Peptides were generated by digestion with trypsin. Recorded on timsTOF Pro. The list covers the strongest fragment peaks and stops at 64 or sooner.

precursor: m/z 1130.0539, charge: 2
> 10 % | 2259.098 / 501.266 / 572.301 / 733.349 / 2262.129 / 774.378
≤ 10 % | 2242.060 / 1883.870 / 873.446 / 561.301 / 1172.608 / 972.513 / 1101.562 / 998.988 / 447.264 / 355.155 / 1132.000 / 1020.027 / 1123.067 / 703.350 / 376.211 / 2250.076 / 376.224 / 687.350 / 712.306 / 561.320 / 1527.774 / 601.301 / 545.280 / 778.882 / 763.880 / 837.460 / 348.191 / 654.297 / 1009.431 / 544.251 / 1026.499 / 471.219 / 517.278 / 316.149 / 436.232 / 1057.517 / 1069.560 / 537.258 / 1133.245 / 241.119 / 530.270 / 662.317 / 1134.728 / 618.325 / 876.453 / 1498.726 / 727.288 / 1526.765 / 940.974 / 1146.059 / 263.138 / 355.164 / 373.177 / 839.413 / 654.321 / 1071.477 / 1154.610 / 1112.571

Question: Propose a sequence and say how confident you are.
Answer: VYLANGDPEGAAEVVAMAPADAK
Est. probability: 0.99

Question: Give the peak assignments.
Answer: b2 (263.138) | y3-NH3 (316.149) | YLA internal (348.191) | PEGA internal (355.164) | b3 (376.224) | b4 (447.264) | y5 (501.266) | b5 (561.301) | y6 (572.301) | b6-NH3 (601.301) | b6 (618.325) | y7 (703.350) | b7 (733.349) | y16 2+ (763.880) | y8 (774.378) | y9 (873.446) | y10 (972.513) | y21 2+ (998.988) | y11 (1101.562) | y12 (1172.608) | y16 (1526.765) | y16 13C (1527.774) | y20 (1883.870) | precursor (2259.098)

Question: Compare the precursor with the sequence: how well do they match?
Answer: From the calculated m/z, 1130.0517, an error of +1.9 ppm follows.